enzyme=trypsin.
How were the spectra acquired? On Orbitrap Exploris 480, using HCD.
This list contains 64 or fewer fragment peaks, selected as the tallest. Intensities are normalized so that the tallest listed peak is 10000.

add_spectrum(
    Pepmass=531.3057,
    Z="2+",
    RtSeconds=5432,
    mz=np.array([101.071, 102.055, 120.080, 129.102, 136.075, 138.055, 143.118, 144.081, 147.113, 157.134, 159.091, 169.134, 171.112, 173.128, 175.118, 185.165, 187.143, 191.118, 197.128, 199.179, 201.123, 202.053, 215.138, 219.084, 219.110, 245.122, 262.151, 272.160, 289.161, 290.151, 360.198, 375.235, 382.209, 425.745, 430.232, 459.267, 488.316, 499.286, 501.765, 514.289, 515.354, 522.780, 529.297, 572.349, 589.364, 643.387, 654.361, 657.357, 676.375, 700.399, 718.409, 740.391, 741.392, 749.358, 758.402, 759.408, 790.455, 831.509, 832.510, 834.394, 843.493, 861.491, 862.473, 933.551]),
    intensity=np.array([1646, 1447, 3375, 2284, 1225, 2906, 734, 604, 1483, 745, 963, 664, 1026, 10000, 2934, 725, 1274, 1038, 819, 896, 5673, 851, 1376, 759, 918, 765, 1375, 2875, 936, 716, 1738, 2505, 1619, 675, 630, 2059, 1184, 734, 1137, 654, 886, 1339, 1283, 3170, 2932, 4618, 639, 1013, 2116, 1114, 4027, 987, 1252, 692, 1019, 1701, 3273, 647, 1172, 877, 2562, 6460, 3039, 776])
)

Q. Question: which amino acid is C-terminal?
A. R = arginine.

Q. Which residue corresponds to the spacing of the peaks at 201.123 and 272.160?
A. They sit 71.037 apart, and that matches alanine (A) (residue mass 71.037).

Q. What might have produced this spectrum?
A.
  SIAFALVAGGR (prob. 99%)

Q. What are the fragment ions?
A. immonium F (120.08) | int VA-CO (143.12) | int VA (171.11) | a2 (173.13) | y1 (175.12) | int AF-CO (191.12) | b2 (201.12) | int AF (219.11) | b3 (272.16) | y3 (289.16) | int AFA (290.15) | y4 (360.20) | y5 (459.27) | y6 (572.35) | y7 (643.39) | y8 (790.46) | y9 (861.49)
Probable co-eluting peptide: KATEVQTLETLLSR, charge 3, m/z 530.30; its peaks: y2 (262.15) | y3 (375.24) | b4 (430.23) | y4 (488.32) | b5 (529.30) | y5 (589.36) | b6 (657.36) | y6 (718.41) | b7 (758.40)